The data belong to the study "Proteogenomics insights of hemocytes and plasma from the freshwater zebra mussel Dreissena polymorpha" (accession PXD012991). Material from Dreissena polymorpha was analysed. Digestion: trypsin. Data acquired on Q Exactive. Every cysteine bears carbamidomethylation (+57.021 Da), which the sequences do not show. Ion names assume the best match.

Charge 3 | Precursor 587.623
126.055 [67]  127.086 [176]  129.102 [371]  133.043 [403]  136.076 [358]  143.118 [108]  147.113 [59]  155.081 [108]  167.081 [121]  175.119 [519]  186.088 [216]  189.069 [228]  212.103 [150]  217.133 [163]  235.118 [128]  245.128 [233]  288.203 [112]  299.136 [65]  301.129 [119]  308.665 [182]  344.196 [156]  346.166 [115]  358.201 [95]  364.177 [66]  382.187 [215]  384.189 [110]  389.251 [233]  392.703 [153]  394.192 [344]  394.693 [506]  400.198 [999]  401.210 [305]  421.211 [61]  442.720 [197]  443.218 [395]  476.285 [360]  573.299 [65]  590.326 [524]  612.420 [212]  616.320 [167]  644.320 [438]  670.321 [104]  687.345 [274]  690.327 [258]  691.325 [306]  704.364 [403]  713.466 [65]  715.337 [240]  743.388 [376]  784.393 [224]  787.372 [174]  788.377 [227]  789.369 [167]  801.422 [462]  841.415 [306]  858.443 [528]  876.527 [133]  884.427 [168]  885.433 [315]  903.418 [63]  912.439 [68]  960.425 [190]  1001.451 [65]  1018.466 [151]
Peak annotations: int(GP-CO) = 127.086, immonium C(cam) = 133.043, immonium Y = 136.076, int(GP) = 155.081, y1 = 175.119, int(PN) = 212.103, int(HP) = 235.118, b2-H2O = 245.128, y2 = 288.203, int(YH) = 301.129, int(PFV) = 344.196, b3-H2O = 382.187, y3 = 389.251, y7-NH3^2 = 392.703, b3 = 400.198, y7^2 = 401.210, y8-NH3^2 = 421.211, y4 = 476.285, y5-NH3 = 573.299, y5 = 590.326, b5 = 644.320, y6-NH3 = 687.345, y6 = 704.364, b6 = 743.388, y7-NH3 = 784.393, y7 = 801.422, y8-NH3 = 841.415, y8 = 858.443, b7 = 903.418, y9-NH3 = 1001.451, y9 = 1018.466
Candidates:
#1 VYHPFVCGPNNSTIR: 0.99
Matched intensity: 58%; Backbone bonds with an ion: 11 of 14; Precursor neutral mass: 1759.847 Da; Order not shown by the fragments: V1-H3, P4-F5